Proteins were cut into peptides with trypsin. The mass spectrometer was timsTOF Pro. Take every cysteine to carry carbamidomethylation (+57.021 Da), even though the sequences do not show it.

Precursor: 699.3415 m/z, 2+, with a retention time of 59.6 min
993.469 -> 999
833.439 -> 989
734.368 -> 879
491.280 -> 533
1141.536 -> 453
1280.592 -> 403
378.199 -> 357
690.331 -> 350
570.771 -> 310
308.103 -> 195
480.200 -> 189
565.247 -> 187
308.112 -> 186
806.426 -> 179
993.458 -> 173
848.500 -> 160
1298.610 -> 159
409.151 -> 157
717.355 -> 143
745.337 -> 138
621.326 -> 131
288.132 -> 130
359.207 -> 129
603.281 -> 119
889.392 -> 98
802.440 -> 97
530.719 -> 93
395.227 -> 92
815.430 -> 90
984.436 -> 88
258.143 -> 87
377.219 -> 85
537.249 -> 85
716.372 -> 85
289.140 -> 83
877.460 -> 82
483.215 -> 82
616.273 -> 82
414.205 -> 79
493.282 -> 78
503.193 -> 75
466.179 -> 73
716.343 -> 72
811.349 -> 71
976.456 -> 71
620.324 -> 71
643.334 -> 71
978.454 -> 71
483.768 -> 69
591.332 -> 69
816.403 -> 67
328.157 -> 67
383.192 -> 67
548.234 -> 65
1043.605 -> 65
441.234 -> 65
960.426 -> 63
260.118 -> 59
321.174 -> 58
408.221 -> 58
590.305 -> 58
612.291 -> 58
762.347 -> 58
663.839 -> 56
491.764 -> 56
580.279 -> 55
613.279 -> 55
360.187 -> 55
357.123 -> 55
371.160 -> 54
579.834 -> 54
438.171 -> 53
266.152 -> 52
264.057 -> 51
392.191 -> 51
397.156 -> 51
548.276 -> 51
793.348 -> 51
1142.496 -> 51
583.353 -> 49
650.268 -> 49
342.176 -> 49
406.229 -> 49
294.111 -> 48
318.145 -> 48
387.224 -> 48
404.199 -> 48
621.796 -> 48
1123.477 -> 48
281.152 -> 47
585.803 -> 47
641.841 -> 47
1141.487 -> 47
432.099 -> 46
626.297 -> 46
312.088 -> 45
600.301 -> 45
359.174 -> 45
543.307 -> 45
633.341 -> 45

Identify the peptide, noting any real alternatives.
1. VGTFCVNELGSSK [99%]

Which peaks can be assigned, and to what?
258.143,b3
321.174,y3
359.174,y7-NH3^2
360.187,y4-H2O
378.199,y4
408.221,y8-H2O^2
466.179,internal GTFC
491.280,y5
503.193,internal CVNE
537.249,a5
565.247,b5
570.771,y10^2
612.291,y11-H2O^2
620.324,y6
690.331,prec-H2O^2
717.355,y7-NH3
734.368,y7
815.430,y8-H2O
816.403,y8-NH3
833.439,y8
889.392,b8-H2O
976.456,y9-NH3
993.469,y9
1280.592,y12-H2O
1298.610,y12

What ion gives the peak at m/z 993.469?
The peak at m/z 993.469 comes from y9, that is, the last 9 residues (CVNELGSSK), charge 1+.

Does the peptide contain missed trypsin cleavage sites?
Zero missed sites.

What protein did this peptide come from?
Probable acetylornithine aminotransferase, mitochondrial (arg1, O74548), residues 333 to 345.

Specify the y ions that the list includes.
y3, y4, y5, y6, y7, y8, y9, y10 and y12.